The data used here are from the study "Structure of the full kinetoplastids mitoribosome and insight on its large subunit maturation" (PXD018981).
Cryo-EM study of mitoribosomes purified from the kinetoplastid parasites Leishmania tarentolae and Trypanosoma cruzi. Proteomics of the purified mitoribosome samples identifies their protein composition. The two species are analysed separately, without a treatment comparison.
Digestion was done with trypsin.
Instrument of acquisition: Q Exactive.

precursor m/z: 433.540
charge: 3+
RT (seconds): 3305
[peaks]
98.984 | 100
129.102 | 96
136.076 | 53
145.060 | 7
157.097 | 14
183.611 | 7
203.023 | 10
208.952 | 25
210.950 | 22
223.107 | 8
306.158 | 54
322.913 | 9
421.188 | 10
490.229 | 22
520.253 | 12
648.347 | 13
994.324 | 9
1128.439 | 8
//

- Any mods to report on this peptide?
  No.

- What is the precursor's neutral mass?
  Subtract 1.00728 from the m/z and multiply the result by 3: 1297.598 Da.

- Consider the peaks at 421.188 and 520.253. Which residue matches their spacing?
  gap=99.065; residue=valine (V); residue mass=99.068

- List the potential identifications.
  - GVYSDEKVDMR - 0.99

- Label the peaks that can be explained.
  306.158 -> y2, 421.188 -> y3, 520.253 -> y4, 648.347 -> y5, 490.229 -> y8^2, 157.097 -> b2, 129.102 -> a2, 136.076 -> Imm-Y

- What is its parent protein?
  Uncharacterized protein (ECC02_002258, A0A7J6YD64, Trypanosoma cruzi), residues 41 to 51; number of other genes with the same peptide: 1.

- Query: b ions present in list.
  b2.

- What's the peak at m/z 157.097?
  mz=157.097; ion=b2; description=the first 2 residues (GV), charge 1+

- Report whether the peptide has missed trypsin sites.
  missed=1; after K7.